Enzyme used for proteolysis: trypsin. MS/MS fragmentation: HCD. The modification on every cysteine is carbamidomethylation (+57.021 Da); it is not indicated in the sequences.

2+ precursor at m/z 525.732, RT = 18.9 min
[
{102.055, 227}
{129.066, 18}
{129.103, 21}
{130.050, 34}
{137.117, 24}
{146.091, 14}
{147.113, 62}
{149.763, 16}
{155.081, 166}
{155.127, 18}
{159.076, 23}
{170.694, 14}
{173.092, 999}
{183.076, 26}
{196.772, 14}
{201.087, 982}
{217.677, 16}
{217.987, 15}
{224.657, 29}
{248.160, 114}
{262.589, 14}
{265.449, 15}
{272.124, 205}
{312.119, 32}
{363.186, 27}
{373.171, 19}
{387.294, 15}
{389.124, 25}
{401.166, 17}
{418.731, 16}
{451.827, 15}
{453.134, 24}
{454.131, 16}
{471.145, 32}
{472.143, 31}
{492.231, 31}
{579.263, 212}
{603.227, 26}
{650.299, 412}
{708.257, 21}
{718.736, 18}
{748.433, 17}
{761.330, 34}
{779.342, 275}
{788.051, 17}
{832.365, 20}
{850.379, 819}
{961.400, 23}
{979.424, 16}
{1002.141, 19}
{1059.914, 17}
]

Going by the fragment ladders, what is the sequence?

From precursor m/z 525.732 and charge 2+, the neutral mass comes to 1049.449 Da.

Starting from water plus a proton (19.018), the y series reads from the C-terminus:
y1 147.113: +128.095 = K
y2 248.160: +101.047 = T
y3 363.186: +115.026 = D
y4 492.231: +129.045 = E
y5 579.263: +87.032 = S
y6 650.299: +71.036 = A
y7 779.342: +129.043 = E
y8 850.379: +71.037 = A
y9 979.424: +129.045 = E
Between the last y ion and the whole peptide (MH+): 71.03 = A

Starting from a proton (1.007), the b series reads from the N-terminus:
b2 201.087: +200.080 = a gap (could be A + E, in either order)
b3 272.124: +71.037 = A
b4 401.166: +129.042 = E

The assignment is AEAEASEDTK, and calculation gives its mass as 1049.451 Da.

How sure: 0.99
Peak annotations: {"imm. E": 102.055, "y1-H2O": 129.103, "y1": 147.113, "int AS": 159.076, "a2": 173.092, "b2-H2O": 183.076, "b2": 201.087, "y2": 248.160, "b3": 272.124, "y3": 363.186, "a4": 373.171, "b4": 401.166, "y4": 492.231, "y5": 579.263, "y6": 650.299, "y7-H2O": 761.330, "y7": 779.342, "y8-H2O": 832.365, "y8": 850.379, "y9": 979.424}